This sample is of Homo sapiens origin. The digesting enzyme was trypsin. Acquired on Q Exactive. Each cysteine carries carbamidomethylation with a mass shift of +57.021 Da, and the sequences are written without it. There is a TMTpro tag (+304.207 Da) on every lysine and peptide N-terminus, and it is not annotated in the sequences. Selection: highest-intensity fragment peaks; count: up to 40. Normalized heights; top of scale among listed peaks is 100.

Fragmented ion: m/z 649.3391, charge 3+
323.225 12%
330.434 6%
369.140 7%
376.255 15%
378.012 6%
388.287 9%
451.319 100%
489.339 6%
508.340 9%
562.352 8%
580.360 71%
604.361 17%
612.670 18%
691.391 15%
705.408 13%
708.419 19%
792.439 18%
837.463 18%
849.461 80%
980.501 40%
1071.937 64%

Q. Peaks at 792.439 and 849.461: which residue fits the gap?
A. The difference is 57.022, which corresponds to glycine (G), residue mass 57.021.

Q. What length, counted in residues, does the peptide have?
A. Number of residues: 12.

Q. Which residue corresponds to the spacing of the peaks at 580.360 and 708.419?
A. Here the gap is 128.059, a match for glutamine (Q) with its residue mass of 128.059.

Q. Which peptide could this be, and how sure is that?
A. AIDTSGMEEQEK (99%)

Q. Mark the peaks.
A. b1 at 376.255 | y1 at 451.319 | b2 at 489.339 | y2-H2O at 562.352 | y2 at 580.360 | b3 at 604.361 | y3-NH3 at 691.391 | b4 at 705.408 | y3 at 708.419 | b5 at 792.439 | y4 at 837.463 | b6 at 849.461 | b7 at 980.501